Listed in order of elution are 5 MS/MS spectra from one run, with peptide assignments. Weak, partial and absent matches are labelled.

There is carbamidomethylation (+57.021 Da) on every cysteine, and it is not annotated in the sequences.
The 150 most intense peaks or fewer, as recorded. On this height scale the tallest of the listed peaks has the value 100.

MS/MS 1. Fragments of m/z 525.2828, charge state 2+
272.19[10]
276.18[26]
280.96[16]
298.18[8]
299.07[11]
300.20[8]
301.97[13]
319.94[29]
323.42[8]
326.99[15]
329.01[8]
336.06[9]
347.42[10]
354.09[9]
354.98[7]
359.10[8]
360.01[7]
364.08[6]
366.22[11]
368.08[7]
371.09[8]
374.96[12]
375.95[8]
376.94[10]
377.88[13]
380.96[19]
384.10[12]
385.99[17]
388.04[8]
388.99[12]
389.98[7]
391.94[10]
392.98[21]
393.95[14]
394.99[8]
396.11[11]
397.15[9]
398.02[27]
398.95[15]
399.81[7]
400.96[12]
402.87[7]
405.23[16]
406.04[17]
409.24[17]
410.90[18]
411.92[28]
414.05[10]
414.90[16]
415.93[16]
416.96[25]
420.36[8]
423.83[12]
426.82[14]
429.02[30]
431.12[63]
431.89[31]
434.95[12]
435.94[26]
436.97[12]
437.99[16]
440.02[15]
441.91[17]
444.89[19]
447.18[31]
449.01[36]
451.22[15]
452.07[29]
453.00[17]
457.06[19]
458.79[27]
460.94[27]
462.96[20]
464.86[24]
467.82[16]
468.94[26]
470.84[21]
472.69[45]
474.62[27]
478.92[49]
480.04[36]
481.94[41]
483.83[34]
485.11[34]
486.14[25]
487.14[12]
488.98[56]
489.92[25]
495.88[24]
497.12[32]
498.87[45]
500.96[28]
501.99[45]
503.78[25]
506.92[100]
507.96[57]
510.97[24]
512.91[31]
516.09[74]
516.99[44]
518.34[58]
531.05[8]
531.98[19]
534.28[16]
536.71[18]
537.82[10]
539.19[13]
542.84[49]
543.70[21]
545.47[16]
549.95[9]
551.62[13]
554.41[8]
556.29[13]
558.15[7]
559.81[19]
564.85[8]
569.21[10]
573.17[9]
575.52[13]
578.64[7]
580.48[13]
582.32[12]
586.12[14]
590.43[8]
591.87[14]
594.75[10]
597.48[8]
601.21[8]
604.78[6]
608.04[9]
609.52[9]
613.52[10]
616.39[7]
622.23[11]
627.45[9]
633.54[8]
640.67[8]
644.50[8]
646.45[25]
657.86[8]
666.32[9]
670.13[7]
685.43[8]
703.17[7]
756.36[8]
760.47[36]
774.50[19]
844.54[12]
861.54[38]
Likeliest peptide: STTNKLETR
How sure: very strong
Mods: none
Calculated monoisotopic mass: 1048.5513 Da
Bonds covered: 7 of 8
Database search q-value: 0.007
Neutral mass: 1048.551 Da
Order taken from the database: T8-R9
Annotated peaks: 516.09 = parent-H2O 2+; 518.34 = y4; 481.94 = y8 2+; 861.54 = y7; 760.47 = y6; 276.18 = y2; 646.45 = y5; 774.50 = b7; 405.23 = y3; 272.19 = b3-H2O; 756.36 = b7-H2O

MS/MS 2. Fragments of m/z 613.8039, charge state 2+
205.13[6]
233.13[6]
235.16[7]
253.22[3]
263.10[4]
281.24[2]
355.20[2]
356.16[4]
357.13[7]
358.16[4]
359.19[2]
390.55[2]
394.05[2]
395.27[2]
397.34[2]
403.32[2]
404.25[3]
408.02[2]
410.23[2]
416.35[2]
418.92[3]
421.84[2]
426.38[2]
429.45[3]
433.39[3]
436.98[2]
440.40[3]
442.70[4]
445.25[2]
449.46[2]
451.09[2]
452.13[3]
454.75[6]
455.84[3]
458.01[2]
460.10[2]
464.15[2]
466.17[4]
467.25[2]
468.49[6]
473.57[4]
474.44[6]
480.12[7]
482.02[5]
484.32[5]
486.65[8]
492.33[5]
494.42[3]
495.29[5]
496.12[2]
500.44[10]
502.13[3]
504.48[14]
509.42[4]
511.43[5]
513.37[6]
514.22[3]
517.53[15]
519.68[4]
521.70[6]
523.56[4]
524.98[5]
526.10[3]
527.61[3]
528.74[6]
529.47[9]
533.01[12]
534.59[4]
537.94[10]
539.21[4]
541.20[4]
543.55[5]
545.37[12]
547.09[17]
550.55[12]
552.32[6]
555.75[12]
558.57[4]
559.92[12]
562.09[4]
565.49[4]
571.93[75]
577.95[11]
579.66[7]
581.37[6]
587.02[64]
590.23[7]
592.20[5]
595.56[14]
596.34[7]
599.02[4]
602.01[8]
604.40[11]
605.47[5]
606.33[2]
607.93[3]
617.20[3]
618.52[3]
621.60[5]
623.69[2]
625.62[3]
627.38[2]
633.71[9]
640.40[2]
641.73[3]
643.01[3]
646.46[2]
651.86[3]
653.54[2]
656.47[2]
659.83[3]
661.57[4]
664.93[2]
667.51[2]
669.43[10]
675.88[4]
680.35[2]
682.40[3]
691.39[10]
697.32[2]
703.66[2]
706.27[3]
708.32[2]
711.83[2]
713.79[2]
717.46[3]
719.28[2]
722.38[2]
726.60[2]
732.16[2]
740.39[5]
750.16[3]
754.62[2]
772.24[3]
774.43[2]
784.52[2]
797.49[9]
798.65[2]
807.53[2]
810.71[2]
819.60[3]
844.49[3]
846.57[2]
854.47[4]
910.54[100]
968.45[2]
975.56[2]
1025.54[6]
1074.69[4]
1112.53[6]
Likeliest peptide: unassigned
Neutral mass: 1225.593 Da

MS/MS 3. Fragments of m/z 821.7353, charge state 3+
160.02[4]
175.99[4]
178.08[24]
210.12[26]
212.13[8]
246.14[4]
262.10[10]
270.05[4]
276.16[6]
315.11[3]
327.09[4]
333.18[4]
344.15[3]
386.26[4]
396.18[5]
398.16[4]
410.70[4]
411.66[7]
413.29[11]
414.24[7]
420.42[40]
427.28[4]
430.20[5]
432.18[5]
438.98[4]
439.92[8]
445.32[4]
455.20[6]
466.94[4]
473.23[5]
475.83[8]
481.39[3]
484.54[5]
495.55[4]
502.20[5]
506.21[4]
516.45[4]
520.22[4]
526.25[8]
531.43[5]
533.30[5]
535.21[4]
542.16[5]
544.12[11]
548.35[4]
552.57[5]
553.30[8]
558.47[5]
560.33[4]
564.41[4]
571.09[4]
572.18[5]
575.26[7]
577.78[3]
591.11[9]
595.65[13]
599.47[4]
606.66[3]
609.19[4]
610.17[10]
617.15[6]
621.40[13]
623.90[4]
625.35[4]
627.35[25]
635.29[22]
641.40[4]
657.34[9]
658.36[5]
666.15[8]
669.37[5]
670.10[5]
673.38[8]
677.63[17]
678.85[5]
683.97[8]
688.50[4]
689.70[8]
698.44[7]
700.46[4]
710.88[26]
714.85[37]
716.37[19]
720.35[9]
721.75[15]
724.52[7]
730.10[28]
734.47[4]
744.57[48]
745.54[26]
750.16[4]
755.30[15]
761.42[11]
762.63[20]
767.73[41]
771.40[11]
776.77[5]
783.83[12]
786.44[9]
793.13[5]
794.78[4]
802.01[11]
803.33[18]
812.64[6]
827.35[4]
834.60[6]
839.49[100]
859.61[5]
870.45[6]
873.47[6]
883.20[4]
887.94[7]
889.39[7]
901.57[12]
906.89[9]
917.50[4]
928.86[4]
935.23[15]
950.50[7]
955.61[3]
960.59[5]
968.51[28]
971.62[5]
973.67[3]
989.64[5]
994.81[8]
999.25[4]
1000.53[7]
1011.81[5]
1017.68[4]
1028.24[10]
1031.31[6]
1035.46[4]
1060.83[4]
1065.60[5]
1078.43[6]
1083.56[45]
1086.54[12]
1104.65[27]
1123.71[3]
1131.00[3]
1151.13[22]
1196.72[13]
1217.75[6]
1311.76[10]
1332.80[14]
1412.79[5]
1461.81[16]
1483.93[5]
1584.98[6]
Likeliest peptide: unidentified
Neutral mass: 2462.184 Da

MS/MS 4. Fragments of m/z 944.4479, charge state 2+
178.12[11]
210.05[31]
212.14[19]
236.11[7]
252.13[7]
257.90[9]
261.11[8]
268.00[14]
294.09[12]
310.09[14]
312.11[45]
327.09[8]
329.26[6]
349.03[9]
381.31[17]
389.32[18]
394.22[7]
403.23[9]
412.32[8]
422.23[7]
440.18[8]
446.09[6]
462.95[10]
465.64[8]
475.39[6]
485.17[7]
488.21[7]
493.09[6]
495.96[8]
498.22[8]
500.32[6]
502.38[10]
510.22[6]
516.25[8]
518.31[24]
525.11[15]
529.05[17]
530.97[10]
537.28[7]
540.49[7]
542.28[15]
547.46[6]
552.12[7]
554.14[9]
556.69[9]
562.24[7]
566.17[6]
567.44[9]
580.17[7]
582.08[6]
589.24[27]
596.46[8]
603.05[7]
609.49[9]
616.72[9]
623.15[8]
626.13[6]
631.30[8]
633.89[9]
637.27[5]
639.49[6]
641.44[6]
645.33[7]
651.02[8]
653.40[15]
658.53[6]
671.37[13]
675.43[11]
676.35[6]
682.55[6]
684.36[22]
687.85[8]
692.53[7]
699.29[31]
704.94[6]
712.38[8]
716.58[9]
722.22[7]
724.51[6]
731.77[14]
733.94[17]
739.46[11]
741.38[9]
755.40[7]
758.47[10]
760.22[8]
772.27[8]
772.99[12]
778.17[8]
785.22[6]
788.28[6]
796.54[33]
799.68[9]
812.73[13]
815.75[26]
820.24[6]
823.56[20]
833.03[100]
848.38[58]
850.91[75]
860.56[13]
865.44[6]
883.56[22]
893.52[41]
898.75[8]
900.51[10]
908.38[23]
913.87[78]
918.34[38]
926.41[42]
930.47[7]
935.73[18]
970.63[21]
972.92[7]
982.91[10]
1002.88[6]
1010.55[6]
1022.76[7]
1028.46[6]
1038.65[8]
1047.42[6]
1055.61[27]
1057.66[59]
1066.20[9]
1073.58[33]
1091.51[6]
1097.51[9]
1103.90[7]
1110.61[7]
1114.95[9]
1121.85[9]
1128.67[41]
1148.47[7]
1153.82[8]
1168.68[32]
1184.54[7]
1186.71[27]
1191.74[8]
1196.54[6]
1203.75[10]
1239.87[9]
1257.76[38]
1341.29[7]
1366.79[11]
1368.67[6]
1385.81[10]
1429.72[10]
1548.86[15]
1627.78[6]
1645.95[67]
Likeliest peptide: no confident match
Neutral mass: 1886.881 Da

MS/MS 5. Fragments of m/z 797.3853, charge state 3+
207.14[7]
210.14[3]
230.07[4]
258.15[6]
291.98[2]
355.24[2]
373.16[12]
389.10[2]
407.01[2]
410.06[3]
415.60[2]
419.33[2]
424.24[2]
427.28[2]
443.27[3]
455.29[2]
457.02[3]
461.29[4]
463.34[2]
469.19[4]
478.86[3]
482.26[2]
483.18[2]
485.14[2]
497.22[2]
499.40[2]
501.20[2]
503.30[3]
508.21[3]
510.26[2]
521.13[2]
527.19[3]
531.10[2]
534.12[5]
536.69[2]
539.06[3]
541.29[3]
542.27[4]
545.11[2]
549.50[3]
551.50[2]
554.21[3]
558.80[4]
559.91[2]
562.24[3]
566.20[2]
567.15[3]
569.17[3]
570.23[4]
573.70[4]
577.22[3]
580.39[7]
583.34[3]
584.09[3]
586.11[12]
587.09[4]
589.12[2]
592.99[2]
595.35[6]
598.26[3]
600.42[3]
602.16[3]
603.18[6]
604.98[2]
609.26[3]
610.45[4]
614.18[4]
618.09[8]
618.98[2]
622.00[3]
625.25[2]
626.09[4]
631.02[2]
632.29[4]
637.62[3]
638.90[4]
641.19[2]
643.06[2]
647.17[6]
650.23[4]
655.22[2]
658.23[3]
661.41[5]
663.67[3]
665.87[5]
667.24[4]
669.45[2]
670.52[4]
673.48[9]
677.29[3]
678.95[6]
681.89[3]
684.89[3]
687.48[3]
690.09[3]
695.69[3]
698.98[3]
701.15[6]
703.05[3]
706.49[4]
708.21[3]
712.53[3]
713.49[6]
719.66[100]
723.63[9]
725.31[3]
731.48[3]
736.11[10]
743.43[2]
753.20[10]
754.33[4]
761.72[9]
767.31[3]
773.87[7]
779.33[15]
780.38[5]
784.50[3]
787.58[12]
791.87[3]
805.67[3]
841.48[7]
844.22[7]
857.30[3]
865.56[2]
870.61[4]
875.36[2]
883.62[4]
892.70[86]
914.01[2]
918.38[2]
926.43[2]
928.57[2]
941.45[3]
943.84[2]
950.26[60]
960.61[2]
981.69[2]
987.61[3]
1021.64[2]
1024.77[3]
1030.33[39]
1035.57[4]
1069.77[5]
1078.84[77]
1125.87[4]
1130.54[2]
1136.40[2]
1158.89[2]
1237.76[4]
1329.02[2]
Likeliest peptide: AYPCDPIEVATAARDVAEASGAR
How sure: strong
Mods: only the fixed ones
Calculated monoisotopic mass: 2389.1332 Da
Bonds covered: 9 of 22
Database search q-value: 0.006
Neutral mass: 2389.134 Da
Order taken from the database: A1-Y2, P6-I7, E8-V9, A10-R14, D15-V16, A17-E18, A19-R23
Annotated peaks: 719.66 = y21 3+; 892.70 = y18 2+; 1078.84 = y21 2+; 950.26 = y19 2+; 1030.33 = y20 2+; 373.16 = y4-NH3; 787.58 = y16 2+; 673.48 = y14 2+; 661.41 = y7; 461.29 = y5; 875.36 = y9

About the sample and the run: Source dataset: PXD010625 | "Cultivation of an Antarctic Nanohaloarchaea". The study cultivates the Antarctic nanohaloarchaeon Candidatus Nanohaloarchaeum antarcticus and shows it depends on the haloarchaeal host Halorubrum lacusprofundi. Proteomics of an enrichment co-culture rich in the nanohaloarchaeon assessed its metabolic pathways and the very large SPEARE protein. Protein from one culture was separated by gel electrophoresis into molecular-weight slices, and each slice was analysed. Cell pellet bead-beaten in RIPA buffer; proteins separated on 3-8% Tris-acetate gel, silver-stained, sliced by size range, reduced, alkylated, trypsin-digested in gel; nanoLC-MS/MS on Orbitrap Fusion Lumos. Sample details: run type: fraction series; organism: Candidatus Nanohaloarchaeum antarcticus with Halorubrum lacusprofundi (enrichment co-culture); material: cells (whole cell protein extract); extract: SDS-PAGE gel slice, in-gel trypsin digest; fraction: gel slice above 315 kDa. Enzyme used for proteolysis: trypsin. Acquired on Orbitrap Fusion Lumos. Fragment masses are of low resolution, good to about 0.5 m/z.